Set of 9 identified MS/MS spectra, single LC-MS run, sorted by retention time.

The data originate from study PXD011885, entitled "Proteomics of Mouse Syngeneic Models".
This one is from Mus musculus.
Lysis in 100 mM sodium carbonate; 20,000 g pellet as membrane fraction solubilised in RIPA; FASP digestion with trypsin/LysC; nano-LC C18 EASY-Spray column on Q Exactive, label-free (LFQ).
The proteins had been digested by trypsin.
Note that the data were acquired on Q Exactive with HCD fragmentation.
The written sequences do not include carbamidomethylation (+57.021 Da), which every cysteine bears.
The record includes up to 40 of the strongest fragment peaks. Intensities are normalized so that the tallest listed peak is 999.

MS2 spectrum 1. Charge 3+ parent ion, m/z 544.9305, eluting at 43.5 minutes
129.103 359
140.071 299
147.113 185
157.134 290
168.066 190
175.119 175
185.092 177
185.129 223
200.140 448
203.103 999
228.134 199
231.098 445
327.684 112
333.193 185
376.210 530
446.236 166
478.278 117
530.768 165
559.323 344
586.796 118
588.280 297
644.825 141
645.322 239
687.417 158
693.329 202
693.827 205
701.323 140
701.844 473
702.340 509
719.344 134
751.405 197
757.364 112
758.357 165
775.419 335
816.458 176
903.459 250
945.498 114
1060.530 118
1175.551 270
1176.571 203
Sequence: TENLDDEEKLNNAK 0.99
Modified residues: none
Explained intensity: 60%
Bonds covered: 10 of 13
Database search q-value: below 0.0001
Assignments:
147.113 y1
446.236 y4
559.323 y5
687.417 y6
816.458 y7
945.498 y8
1060.530 y9
530.768 y9²⁺
1175.551 y10
588.280 y10²⁺
644.825 y11²⁺
701.844 y12²⁺
231.098 b2
129.103 y1-H2O
200.140 y2-H2O
693.329 y12-NH3²⁺
757.364 y13-H2O²⁺
203.103 a2
228.134 internal NL
693.827 y12-NH3²⁺+i
702.340 y12²⁺+i

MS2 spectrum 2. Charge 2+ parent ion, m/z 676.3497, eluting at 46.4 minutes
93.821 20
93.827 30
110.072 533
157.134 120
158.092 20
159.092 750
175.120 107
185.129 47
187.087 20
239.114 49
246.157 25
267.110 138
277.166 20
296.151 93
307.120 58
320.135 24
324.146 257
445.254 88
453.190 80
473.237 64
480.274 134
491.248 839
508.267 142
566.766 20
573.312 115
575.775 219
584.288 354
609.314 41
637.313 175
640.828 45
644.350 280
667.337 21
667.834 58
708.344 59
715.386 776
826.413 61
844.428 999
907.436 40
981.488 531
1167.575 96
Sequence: ALWHEAAQAQAR 0.99
Modified residues: none
Explained intensity: 97%
Bonds covered: 10 of 11
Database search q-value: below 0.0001
Assignments:
175.120 y1
246.157 y2
445.254 y4
573.312 y5
644.350 y6
715.386 y7
844.428 y8
981.488 y9
491.248 y9²⁺
1167.575 y10
584.288 y10²⁺
640.828 y11²⁺
185.129 b2
508.267 b4
637.313 b5
708.344 b6
907.436 b8
158.092 y1-NH3
826.413 y8-H2O
575.775 y10-NH3²⁺
157.134 a2
480.274 a4
609.314 a5
667.337 prec-H2O²⁺
667.834 prec-NH3²⁺
239.114 internal HE-CO
267.110 internal HE
296.151 internal WH-CO
324.146 internal WH
453.190 internal WHE
110.072 H immonium
159.092 W immonium

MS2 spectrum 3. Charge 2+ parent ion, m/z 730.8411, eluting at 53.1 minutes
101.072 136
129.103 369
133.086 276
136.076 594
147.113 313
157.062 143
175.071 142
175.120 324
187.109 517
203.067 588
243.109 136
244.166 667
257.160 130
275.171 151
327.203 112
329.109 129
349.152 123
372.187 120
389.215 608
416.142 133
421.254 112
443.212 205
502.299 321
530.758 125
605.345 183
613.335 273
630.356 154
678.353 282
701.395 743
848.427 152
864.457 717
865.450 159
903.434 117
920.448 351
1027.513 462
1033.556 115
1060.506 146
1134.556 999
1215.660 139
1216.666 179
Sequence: SDSGSYYAQINQK 0.99
Modified residues: none
Explained intensity: 53%
Bonds covered: 9 of 12
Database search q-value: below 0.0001
Assignments:
147.113 y1
275.171 y2
389.215 y3
502.299 y4
630.356 y5
701.395 y6
864.457 y7
1027.513 y8
203.067 b2
129.103 y1-H2O
257.160 y2-H2O
372.187 y3-NH3
613.335 y5-NH3
329.109 b4-H2O
416.142 b5-H2O
175.071 a2
243.109 internal NQ
101.072 Q immonium
136.076 Y immonium

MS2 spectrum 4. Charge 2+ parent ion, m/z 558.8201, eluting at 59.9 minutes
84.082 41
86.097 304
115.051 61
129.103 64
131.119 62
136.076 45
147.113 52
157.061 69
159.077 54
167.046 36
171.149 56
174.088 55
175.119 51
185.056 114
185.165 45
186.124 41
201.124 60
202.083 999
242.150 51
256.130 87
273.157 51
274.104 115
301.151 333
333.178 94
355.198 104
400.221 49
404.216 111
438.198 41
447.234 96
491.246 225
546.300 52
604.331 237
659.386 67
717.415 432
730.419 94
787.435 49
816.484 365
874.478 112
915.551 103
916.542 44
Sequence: SNVVLLSAGEK 0.99
Modified residues: none
Explained intensity: 73%
Bonds covered: 8 of 10
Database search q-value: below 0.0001
Assignments:
147.113 y1
333.178 y3
404.216 y4
491.246 y5
604.331 y6
717.415 y7
816.484 y8
915.551 y9
202.083 b2
301.151 b3
400.221 b4
129.103 y1-H2O
185.056 b2-NH3
174.088 a2
273.157 a3
159.077 internal SA
201.124 internal LS
84.082 K-NH3 immonium
86.097 L/I immonium

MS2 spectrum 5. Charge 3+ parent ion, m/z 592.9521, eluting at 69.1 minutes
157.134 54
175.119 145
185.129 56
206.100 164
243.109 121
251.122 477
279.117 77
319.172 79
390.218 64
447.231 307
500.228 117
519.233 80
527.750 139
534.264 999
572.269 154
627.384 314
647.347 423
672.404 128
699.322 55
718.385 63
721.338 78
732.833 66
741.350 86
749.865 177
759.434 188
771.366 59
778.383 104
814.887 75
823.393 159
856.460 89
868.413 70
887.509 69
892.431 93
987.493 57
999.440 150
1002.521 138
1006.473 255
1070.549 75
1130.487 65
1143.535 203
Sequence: MFNQLHNNMLSGAGSR 0.99
Modified residues: none
Explained intensity: 69%
Bonds covered: 11 of 15
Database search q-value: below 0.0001
Assignments:
175.119 y1
319.172 y3
447.231 y5
534.264 y6
647.347 y7
778.383 y8
892.431 y9
1006.473 y10
1143.535 y11
572.269 y11²⁺
749.865 y14²⁺
823.393 y15²⁺
279.117 b2
771.366 b6
999.440 b8
500.228 b8²⁺
1130.487 b9
741.350 y14-NH3²⁺
814.887 y15-NH3²⁺
251.122 a2
243.109 internal NQ

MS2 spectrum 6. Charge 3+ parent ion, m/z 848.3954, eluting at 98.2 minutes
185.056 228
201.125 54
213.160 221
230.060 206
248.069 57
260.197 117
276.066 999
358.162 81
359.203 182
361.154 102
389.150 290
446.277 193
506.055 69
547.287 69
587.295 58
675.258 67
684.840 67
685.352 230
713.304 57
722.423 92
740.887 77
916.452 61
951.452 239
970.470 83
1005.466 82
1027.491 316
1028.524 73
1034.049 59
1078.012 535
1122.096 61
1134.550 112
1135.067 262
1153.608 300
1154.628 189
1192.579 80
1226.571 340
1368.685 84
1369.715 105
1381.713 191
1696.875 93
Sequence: CDITDNQSEVADKTEDYLWLK 0.90
Modified residues: only the fixed ones
Explained intensity: 47%
Bonds covered: 9 of 20
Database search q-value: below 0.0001
Assignments:
260.197 y2
446.277 y3
722.423 y5
1381.713 y11
740.887 y12²⁺
1696.875 y14
1027.491 y17²⁺
1078.012 y18²⁺
1134.550 y19²⁺
276.066 b2
389.150 b3
248.069 a2
361.154 a3

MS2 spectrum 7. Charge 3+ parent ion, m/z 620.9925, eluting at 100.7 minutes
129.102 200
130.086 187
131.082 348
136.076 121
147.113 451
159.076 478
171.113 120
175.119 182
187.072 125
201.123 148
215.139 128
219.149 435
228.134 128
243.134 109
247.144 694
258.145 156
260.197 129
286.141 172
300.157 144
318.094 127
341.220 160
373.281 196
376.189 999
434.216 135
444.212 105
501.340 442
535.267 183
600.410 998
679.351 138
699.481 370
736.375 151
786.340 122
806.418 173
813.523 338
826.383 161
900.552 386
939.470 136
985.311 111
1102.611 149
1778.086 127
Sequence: SAVGELSDDSSNVVQLIK 0.99
Modified residues: none
Explained intensity: 62%
Bonds covered: 12 of 17
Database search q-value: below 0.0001
Assignments:
147.113 y1
260.197 y2
373.281 y3
501.340 y4
600.410 y5
699.481 y6
813.523 y7
900.552 y8
1102.611 y10
159.076 b2
258.145 b3
444.212 b5
129.102 y1-H2O
130.086 y1-NH3
131.082 a2
171.113 internal AV
187.072 internal GE
201.123 internal LS
215.139 internal EL-CO
228.134 internal VQ
243.134 internal EL
286.141 internal VGE
300.157 internal GEL
318.094 internal SDD
341.220 internal VQL
Looks chimeric with: GVMISHSNIIASITGMAR (3+, m/z 620.00): y1 175.119, y4 434.216, y5 535.267, y8 806.418, b8 826.383, b9 939.470

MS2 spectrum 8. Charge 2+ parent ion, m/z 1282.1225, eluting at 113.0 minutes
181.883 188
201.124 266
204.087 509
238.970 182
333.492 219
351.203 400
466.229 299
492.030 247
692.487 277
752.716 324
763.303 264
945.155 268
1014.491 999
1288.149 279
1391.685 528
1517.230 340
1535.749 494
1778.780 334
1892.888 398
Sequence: VELSEINGDAGSTYINASYIDGFK 0.90
Modified residues: none
Explained intensity: 50%
Bonds covered: 6 of 23
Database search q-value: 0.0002
Assignments:
351.203 y3
466.229 y4
1014.491 y9
1391.685 y12
1535.749 y14
1892.888 y18
201.124 a2

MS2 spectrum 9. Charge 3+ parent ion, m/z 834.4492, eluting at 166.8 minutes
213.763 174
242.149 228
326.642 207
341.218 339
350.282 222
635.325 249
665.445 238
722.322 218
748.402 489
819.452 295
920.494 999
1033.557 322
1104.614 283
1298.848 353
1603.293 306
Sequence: LQVIQCIDVAEQALTALEMLSR 0.90
Modified residues: only the fixed ones
Explained intensity: 65%
Bonds covered: 8 of 21
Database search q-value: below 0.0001
Assignments:
635.325 y5
748.402 y6
819.452 y7
920.494 y8
1033.557 y9
1104.614 y10
242.149 b2
341.218 b3